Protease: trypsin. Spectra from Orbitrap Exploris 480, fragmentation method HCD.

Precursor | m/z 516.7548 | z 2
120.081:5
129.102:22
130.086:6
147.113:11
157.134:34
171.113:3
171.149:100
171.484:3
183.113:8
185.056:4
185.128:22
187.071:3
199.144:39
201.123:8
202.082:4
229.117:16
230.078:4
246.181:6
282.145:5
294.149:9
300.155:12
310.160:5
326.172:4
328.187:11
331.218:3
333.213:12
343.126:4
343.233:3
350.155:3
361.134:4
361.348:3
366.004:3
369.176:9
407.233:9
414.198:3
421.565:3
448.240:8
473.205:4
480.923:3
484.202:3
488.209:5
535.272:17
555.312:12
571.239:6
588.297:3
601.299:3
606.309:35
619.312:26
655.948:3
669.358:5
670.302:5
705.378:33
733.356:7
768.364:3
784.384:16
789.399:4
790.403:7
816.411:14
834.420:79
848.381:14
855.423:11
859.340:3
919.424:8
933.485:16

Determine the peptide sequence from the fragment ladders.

The 2+ precursor ion, m/z 516.7548, has neutral mass 1031.495 Da.

In the y series, reading runs from the C-terminus and begins at water plus a proton (19.018):
y1 147.113: +128.095 = K
y2 294.149: +147.036 = M(+15.99)
y3 407.233: +113.084 = L/I
y5 619.312: +212.079 = tentatively D + P, order unknown
y6 733.356: +114.044 = N
y7 848.381: +115.025 = D
y8 919.424: +71.043 = A
From the final y ion to the whole peptide (MH+): 113.08 = L/I

b series, read from the N-terminus, beginning at a proton (1.007):
b2 185.128: +184.121 = tentatively A + L/I, order unknown
b3 300.155: +115.027 = D
b4 414.198: +114.043 = N

Result: LADN<gap 212.079>LM(+15.99)K, incomplete where a mass is shown. L stands for leucine or isoleucine, which have the same mass.

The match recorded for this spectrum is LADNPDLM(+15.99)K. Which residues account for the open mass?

PD weighs 212.080, for the gap of 212.079.
Total: 1031.496 Da calculated, 1031.495 Da from the precursor.

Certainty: 0.99
Identified fragments: 147.113: y1 | 294.149: y2 | 407.233: y3 | 619.312: y5 | 310.160: y5++ | 733.356: y6 | 848.381: y7 | 919.424: y8 | 185.128: b2 | 300.155: b3 | 414.198: b4 | 129.102: y1-H2O | 130.086: y1-NH3 | 343.233: y3-CH4SO | 555.312: y5-CH4SO | 601.299: y5-H2O | 669.358: y6-CH4SO | 784.384: y7-CH4SO | 855.423: y8-CH4SO | 282.145: b3-H2O | 157.134: a2 | 326.172: int PDL | 473.205: int PDLM(+15.99)